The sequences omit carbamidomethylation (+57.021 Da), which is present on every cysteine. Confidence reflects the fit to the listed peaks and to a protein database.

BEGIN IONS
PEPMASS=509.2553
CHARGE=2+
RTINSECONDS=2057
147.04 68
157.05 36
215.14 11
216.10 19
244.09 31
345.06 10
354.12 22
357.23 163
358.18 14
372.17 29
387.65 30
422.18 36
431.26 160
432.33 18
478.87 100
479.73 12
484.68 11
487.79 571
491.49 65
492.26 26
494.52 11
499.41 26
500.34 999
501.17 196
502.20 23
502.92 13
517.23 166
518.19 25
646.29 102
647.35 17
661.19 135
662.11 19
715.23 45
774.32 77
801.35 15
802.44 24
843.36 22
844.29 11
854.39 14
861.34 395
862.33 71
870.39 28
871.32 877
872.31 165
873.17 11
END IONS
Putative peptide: (+43.01)-LSQECPIK
Match confidence: 0.90
Other contenders: n/a
Modifications: carbamylation on the N-terminus
Error: -0.0 ppm
Bond coverage: 6 of 7
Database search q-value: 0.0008
Source protein: eIF5-mimic protein 1 (BZW2, Q9Y6E2)
Residues: 266-273
Protein's organism: Homo sapiens
Measured neutral mass: 1016.496 Da
Residues the ladder does not order: P6-I7
Peak assignments: 147.04 -> y1, 357.23 -> y3, 517.23 -> y4, 646.29 -> y5, 774.32 -> y6, 387.65 -> y6^2, 861.34 -> y7, 431.26 -> y7^2, 157.05 -> b1, 244.09 -> b2, 372.17 -> b3, 661.19 -> b5, 871.32 -> b7, 422.18 -> y7-H2O^2, 354.12 -> b3-H2O, 216.10 -> a2, 500.34 -> prec-H2O^2, 358.18 -> y3 iso1, 518.19 -> y4 iso1, 647.35 -> y5 iso1, 662.11 -> b5 iso1, 862.33 -> y7 iso1, 872.31 -> b7 iso1

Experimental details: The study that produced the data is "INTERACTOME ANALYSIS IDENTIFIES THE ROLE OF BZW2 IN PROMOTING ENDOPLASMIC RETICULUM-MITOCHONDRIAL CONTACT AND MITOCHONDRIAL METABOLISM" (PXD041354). The material is from Homo sapiens. Conditions of this sample: strain: HEK293; material: cells; genotype: stable BZW2 expression; extract: anti-FLAG immunoprecipitation. Proteins were proteolysed with trypsin. Measured on Orbitrap Fusion (CID). Fragment tolerance: 0.5 m/z.